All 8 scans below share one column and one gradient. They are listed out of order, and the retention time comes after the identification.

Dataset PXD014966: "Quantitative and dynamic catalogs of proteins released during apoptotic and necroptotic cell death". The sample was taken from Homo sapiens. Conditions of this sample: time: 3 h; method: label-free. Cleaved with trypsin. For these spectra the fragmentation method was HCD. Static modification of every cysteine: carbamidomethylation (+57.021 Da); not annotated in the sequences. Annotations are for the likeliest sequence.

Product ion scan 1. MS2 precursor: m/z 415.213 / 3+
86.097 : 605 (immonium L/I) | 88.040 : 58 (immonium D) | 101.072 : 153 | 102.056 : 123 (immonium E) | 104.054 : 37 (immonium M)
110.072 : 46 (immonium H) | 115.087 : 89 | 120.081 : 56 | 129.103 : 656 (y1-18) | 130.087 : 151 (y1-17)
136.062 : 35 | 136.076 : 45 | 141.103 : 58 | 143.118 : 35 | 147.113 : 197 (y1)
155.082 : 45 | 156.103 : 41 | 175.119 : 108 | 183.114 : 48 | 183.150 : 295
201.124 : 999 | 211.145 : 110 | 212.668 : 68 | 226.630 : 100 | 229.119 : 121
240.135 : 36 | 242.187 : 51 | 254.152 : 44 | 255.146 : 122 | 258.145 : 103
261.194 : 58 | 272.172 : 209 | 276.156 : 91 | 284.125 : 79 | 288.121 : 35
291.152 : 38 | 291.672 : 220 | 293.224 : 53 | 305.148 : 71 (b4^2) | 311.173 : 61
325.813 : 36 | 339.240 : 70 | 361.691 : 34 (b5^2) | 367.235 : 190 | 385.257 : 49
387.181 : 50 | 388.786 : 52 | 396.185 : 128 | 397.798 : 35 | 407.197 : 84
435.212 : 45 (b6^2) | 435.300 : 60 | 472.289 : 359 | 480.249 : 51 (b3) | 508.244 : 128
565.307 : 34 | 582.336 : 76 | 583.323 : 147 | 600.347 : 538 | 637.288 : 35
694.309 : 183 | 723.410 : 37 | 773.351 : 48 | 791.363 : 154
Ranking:
- RWHELM(+15.99)LDK, probability 0.99
Retention time: 36.7 min

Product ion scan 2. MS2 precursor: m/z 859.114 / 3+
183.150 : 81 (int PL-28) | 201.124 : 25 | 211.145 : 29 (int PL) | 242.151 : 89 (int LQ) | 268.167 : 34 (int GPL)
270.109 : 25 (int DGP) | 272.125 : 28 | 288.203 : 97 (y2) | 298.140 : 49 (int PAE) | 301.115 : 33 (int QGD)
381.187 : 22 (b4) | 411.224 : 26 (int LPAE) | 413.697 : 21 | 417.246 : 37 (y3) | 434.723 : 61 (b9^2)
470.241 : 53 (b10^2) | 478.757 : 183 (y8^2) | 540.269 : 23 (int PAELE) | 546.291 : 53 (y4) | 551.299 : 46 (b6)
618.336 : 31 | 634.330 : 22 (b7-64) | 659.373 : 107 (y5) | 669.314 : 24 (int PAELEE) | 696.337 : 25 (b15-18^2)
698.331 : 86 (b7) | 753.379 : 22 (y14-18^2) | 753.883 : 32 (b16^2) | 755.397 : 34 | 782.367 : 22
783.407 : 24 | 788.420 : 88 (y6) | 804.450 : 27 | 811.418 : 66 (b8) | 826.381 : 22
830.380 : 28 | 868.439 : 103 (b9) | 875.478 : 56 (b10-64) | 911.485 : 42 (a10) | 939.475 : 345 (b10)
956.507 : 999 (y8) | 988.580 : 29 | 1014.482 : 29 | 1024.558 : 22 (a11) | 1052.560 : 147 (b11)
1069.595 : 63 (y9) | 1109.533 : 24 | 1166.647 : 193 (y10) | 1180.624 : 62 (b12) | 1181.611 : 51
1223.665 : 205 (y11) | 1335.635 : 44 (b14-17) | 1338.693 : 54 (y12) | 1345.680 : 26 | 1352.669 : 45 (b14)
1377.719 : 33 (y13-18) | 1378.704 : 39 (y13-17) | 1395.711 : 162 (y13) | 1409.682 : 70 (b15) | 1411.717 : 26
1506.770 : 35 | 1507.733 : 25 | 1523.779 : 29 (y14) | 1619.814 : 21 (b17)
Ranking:
- AATHGLM(+15.99)LGALQGDGPLPAELEELR, probability 0.99
Retention time: 95.2 min

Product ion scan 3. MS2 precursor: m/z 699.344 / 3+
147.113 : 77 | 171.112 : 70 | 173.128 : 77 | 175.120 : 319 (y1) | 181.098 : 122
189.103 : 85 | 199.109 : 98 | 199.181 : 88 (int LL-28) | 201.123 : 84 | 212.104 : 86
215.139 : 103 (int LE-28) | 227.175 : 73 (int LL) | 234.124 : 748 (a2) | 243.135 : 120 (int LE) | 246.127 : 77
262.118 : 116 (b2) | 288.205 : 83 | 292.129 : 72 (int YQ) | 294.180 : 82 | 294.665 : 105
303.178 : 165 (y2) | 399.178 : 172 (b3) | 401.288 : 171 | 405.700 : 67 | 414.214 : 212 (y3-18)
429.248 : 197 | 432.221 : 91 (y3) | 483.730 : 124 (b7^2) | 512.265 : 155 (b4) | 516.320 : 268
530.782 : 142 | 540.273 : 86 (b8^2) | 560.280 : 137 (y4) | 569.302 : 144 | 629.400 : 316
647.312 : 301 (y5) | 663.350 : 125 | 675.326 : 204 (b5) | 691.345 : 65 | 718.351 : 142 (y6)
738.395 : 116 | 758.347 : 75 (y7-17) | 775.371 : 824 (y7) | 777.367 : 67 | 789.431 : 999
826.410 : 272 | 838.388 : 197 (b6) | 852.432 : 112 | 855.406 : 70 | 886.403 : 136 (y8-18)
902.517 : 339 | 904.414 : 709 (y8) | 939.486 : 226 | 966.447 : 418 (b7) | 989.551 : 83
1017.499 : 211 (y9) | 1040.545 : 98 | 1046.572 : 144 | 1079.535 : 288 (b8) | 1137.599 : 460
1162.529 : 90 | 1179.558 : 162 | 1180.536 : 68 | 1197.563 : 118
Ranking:
- NFHIYYQLLEGASQEQR, probability 0.99
Retention time: 81.4 min

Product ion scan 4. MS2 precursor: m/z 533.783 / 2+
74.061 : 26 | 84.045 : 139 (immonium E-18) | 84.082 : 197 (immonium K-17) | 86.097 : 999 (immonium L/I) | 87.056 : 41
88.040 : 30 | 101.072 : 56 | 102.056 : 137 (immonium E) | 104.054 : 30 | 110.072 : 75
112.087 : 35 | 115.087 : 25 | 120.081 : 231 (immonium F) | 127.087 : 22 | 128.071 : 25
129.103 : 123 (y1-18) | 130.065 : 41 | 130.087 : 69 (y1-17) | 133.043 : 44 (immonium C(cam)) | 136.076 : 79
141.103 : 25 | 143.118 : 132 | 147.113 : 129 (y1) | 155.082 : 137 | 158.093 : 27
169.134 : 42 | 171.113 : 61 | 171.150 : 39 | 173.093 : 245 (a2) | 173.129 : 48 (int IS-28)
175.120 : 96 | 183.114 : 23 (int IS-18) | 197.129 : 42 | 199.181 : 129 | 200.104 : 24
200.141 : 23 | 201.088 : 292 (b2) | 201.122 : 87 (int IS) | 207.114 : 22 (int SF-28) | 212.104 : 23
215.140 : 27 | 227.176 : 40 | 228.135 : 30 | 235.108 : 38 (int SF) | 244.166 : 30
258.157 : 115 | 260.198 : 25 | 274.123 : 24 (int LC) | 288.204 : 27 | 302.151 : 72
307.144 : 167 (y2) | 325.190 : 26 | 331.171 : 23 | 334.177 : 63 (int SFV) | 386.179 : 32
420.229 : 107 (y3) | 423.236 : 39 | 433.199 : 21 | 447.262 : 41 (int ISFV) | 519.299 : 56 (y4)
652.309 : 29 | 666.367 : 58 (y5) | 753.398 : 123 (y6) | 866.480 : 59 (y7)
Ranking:
- AEISFVLCK, probability 0.99
Retention time: 68.9 min

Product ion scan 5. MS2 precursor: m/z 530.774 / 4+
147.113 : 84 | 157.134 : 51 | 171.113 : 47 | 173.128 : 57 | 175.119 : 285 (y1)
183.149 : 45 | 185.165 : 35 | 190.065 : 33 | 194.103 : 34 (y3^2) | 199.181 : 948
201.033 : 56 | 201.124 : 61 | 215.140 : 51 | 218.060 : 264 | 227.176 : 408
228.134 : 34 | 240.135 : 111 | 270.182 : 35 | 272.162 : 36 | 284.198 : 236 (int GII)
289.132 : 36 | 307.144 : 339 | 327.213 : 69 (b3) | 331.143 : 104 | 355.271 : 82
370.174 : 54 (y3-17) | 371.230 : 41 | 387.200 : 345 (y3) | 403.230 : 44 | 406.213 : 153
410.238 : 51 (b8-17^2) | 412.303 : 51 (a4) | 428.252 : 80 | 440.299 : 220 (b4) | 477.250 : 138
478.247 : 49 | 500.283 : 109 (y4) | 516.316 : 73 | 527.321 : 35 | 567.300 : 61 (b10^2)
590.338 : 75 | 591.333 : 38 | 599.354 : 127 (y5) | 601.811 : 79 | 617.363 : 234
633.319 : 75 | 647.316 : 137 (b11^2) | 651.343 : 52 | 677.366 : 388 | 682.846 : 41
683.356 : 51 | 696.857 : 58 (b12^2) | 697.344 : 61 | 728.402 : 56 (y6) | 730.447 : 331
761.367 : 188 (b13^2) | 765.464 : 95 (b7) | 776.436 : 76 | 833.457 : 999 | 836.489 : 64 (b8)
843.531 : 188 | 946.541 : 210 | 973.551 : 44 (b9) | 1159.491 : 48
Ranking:
- RGIIPLDAHCCVEVLPDR, probability 0.99
Probably co-isolated: GCILTLVER, 2+, precursor 530.79. Ions: b2 (218.060); b3 (331.143); y3 (403.230); y4 (516.316); y5 (617.363); y6 (730.447); y7 (843.531)
Retention time: 71.4 min

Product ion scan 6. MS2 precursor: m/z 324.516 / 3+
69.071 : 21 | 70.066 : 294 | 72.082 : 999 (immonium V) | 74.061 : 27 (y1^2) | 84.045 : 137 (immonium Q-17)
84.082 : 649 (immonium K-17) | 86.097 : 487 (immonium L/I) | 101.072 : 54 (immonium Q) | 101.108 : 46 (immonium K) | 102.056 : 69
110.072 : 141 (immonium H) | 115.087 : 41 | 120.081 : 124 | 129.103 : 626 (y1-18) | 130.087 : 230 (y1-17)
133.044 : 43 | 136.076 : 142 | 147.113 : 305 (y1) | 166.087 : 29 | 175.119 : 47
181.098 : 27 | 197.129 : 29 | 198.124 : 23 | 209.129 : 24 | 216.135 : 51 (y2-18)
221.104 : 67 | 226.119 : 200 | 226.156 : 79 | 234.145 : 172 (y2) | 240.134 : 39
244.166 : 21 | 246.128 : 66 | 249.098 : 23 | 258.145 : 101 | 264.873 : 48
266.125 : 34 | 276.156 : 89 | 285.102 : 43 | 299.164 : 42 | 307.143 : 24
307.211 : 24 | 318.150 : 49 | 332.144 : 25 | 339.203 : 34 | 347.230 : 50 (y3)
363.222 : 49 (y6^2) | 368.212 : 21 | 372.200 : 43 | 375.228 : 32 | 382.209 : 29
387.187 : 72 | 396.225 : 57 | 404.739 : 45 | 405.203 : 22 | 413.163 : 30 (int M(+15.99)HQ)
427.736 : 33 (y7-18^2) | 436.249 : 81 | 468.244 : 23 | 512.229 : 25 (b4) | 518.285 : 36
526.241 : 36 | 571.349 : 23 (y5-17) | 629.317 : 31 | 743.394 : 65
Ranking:
- VM(+15.99)HQIISK, probability 0.99
Retention time: 16.0 min

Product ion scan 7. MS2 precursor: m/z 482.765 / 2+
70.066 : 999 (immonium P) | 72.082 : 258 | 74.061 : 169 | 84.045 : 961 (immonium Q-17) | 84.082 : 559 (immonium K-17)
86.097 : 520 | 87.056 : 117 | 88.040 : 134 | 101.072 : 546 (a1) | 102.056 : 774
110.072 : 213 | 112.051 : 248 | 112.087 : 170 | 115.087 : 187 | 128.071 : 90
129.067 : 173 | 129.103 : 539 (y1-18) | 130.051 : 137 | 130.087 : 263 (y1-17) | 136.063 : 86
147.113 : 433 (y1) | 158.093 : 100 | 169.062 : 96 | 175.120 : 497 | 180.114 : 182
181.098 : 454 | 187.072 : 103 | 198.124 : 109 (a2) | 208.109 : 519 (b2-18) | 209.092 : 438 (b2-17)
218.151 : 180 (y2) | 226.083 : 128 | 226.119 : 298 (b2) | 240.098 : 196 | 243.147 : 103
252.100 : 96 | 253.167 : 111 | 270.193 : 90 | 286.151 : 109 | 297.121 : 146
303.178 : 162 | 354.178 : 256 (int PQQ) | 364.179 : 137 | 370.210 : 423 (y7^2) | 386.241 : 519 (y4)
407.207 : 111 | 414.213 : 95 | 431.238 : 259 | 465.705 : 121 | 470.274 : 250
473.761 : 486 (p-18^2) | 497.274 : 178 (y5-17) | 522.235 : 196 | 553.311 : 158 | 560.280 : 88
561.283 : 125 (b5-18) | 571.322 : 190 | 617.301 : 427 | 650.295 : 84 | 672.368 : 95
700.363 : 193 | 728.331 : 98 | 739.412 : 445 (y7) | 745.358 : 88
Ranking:
- QPPQQPAAK, probability 0.99
Probably co-isolated: LRAETEQGEQQR, 3+, precursor 482.24. Ions: y1 (175.120); b2 (270.193); y2 (303.178); y3 (431.238); b4 (470.274); y4 (560.280); b5 (571.322); y5 (617.301); b6 (700.363); y6 (745.358)
Retention time: 12.3 min

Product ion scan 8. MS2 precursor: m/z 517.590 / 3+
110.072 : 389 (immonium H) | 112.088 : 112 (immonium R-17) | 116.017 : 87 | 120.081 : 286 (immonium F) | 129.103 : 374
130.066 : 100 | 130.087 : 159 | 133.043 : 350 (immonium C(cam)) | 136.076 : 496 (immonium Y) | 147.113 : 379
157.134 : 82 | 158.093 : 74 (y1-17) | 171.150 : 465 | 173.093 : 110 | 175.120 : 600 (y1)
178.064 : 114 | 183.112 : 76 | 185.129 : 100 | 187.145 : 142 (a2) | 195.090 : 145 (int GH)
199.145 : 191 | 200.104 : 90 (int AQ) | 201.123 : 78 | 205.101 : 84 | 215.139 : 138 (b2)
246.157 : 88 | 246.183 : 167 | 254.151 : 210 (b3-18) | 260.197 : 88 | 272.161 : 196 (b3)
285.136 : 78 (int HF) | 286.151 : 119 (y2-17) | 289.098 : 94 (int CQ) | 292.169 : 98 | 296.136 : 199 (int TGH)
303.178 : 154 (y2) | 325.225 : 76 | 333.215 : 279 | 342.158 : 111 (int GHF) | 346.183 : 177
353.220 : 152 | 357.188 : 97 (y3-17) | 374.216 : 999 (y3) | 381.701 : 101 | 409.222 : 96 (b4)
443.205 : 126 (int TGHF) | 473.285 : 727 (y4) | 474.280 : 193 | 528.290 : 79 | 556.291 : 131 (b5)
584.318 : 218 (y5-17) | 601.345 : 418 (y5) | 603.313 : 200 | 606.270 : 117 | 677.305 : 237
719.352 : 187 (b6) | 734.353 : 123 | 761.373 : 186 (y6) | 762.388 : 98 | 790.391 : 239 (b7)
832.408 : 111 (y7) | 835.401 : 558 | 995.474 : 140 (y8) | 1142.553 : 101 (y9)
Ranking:
- ITGHFYACQVAQR, probability 0.99
Retention time: 39.4 min